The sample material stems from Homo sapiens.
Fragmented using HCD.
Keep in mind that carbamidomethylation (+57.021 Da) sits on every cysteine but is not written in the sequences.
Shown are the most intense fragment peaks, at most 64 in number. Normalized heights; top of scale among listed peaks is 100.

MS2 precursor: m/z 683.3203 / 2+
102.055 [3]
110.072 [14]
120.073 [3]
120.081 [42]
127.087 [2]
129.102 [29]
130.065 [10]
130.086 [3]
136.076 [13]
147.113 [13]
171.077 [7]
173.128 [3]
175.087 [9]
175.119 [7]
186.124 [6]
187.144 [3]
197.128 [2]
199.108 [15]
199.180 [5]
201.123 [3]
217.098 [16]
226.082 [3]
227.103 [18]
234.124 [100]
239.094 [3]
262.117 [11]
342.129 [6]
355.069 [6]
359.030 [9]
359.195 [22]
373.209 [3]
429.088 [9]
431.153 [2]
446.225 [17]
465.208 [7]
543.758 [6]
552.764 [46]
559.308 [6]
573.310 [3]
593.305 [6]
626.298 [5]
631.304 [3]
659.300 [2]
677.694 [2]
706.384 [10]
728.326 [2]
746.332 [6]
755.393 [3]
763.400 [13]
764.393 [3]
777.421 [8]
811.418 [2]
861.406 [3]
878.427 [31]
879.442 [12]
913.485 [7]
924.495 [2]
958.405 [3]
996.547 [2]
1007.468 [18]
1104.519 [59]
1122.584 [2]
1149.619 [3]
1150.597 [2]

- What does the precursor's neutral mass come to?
  From (m/z − 1.00728) × 2 we get 1364.626 Da.

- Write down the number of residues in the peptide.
  Its length is 12 residues.

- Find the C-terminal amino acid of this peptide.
  Lysine (K)

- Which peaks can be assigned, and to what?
  y1 147.113
y3 359.195
y4 446.225
y5 559.308
y6 706.384
y7 763.400
y8 878.427
y9 1007.468
y10^2 552.764
y11^2 626.298
b2 262.117
y1-H2O 129.102
y1-NH3 130.086
y8-NH3 861.406
y10-H2O^2 543.758
a2 234.124
LS-CO internal 173.128
PE-CO internal 199.108
LS internal 201.123
PE internal 227.103
PEN(+0.98) internal 342.129
PEN(+0.98)GFL internal 659.300
imm. E 102.055
imm. F 120.081

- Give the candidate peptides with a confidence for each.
  NFPEN(+0.98)GFLSPDK
Posterior probability: 0.99

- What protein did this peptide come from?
  DnaJ homolog subfamily A member 1 (DNAJA1, P31689), residues 327 to 338.

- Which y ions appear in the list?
  y1, y3, y4, y5, y6, y7, y8, y9, y10 and y11.